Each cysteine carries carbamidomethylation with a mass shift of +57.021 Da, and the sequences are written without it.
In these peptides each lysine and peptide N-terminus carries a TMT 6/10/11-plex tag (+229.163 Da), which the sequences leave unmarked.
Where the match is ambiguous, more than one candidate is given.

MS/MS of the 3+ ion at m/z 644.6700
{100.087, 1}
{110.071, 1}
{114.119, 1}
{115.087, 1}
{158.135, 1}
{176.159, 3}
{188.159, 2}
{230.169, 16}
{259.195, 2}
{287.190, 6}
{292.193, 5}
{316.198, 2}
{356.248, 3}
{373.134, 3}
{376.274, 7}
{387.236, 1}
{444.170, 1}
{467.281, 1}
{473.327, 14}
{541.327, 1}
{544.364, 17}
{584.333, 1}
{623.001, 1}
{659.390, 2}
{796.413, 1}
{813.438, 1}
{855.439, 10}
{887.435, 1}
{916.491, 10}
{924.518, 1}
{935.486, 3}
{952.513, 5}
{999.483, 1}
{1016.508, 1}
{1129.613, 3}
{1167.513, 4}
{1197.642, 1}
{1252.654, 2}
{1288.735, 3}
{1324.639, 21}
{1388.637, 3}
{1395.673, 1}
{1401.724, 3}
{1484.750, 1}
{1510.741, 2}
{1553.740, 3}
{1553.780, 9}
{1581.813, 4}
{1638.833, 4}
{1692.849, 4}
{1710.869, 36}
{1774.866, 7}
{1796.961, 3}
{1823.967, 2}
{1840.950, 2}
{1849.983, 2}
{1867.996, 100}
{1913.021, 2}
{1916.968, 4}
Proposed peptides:
1. GPM[Oxidation]GNTGRP[Oxidation]GSDAPK	0.55
2. GP[Oxidation]MGNTGRP[Oxidation]GSDAPK	0.20
Too few site-determining ions to place the modification firmly.
Fragment annotation (first sequence): 230.169 (tag ion), 259.195 (a1), 287.190 (b1), 356.248 (a2), 373.134 (int P[Oxidation]GSD), 376.274 (y1), 444.170 (int P[Oxidation]GSDA), 467.281 (b3-CH4SO), 473.327 (y2), 544.364 (y3), 659.390 (y4), 796.413 (b7-CH4SO), 916.491 (y7), 952.513 (b8-CH4SO), 999.483 (b8-NH3), 1016.508 (b8), 1129.613 (y9), 1324.639 (b12-CH4SO), 1388.637 (b12), 1395.673 (b13-CH4SO), 1401.724 (y12), 1581.813 (y14-CH4SO)

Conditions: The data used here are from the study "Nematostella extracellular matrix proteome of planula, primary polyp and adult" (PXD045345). The biological source of the sample is Nematostella vectensis. Peptides were generated by digestion with trypsin. What were the spectra measured on? Q Exactive.